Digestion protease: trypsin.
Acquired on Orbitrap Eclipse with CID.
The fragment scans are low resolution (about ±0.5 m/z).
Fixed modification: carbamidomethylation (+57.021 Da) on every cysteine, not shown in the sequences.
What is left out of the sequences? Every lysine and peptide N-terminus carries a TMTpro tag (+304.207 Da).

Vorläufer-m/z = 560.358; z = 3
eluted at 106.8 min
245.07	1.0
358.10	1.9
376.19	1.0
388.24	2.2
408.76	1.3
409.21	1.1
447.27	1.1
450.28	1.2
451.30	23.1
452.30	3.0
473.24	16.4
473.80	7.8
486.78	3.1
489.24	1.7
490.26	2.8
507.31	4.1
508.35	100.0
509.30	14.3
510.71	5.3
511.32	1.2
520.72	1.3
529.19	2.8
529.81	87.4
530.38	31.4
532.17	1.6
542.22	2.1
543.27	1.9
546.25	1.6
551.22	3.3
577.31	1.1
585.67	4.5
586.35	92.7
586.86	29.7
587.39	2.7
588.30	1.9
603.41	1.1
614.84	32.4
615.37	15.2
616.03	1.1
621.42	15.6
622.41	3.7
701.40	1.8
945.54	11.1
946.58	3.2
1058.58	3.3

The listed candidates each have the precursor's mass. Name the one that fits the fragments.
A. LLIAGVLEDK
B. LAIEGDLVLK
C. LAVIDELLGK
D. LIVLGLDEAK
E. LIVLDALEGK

Best fit: C

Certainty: very high
Assigned peaks: y2 = 508.35, b8++ = 586.35, b7++ = 529.81, b9++ = 614.84, y1 = 451.30, b6++ = 473.24, y3 = 621.42, y2 13C = 509.30, b6 = 945.54, b7 = 1058.58, b6 13C = 946.58, y1 13C = 452.30